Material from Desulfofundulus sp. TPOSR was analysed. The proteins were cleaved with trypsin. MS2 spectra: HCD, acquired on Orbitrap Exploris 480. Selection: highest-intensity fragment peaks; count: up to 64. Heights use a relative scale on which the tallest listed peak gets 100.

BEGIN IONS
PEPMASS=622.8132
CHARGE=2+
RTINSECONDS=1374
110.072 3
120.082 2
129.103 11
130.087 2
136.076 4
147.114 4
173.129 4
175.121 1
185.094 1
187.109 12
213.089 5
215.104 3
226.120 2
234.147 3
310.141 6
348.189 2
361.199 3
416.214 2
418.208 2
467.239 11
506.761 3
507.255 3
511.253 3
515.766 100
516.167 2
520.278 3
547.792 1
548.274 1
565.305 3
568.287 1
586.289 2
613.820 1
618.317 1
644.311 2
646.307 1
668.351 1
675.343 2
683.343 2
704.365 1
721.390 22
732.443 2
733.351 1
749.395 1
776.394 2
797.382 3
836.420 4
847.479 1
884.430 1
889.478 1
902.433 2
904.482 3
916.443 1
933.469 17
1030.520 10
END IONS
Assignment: DVPPDPIYNSK, 99%
Modified residues: none | Elemental formula: C56H85N13O19 | Calculated monoisotopic mass: 1243.6085 Da | Intensity explained: 84% | Cleavages seen: 9 of 10 | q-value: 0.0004 | Neutral mass: 1243.612 Da | Residues whose order the peaks leave open: P6-I7
Peaks accounted for: 147.114: y1; 234.147: y2; 348.189: y3; 511.253: y4; 721.390: y6; 361.199: y6++; 836.420: y7; 933.469: y8; 467.239: y8++; 1030.520: y9; 515.766: y9++; 565.305: y10++; 215.104: b2; 129.103: y1-H2O; 130.087: y1-NH3; 704.365: y6-NH3; 916.443: y8-NH3; 506.761: y9-H2O++; 507.255: y9-NH3++; 187.109: a2; 185.094: internal PD-CO; 213.089: internal PD; 310.141: internal PPD; 520.278: internal PPDPI; 586.289: internal PDPIY; 683.343: internal PPDPIY; 136.076: Y immonium